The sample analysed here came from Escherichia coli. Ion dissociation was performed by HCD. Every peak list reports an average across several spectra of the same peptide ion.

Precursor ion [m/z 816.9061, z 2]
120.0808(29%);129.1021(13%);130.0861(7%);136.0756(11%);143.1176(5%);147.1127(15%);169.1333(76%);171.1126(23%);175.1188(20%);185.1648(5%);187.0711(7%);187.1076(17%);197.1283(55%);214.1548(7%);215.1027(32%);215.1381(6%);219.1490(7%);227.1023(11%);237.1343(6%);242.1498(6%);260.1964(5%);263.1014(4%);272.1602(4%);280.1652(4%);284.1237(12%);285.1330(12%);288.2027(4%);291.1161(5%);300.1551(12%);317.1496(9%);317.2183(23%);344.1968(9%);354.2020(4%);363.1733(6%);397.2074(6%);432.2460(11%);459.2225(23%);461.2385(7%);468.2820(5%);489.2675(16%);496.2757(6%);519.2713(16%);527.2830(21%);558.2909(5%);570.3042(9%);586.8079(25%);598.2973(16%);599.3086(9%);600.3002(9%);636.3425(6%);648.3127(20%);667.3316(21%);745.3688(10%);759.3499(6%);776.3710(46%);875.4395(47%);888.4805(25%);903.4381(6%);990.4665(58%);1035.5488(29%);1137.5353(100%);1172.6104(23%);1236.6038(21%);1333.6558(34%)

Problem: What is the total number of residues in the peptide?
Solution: 14 residues long.

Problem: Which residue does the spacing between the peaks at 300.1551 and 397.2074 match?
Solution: Peak-to-peak difference 97.0523; matches proline (P), residue mass 97.0528.

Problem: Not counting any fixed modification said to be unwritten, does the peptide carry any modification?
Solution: Negative.

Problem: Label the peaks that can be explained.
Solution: y1 175.1188, y2 288.2027, y4 519.2713, y5 648.3127, y6 776.3710, y7 875.4395, y8 990.4665, y9 1137.5353, y10 1236.6038, y11 1333.6558, y11^2 667.3316, b2 171.1126, b3 300.1551, b4 397.2074, b5 496.2757, y6-17 759.3499, a2 143.1176, a3 272.1602, a5 468.2820, PV-28 internal 169.1333, GE internal 187.0711, DV-28 internal 187.1076, PV internal 197.1283, QI-28 internal 214.1548, DV internal 215.1027, EP internal 227.1023, QI internal 242.1498, FD internal 263.1014, GEP internal 284.1237, PVF internal 344.1968, PVFD internal 459.2225, VFDV internal 461.2385, PVFDV internal 558.2909, imm. F 120.0808

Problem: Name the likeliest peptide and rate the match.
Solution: LGEPVFDVQECQIR (very high, 99%)

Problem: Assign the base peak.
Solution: m/z 1137.5353 is due to y9, that is, the last 9 residues (FDVQECQIR), charge 1+.

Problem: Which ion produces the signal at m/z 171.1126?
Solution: m/z 171.1126 is b2: the first 2 residues (LG), charge 1+.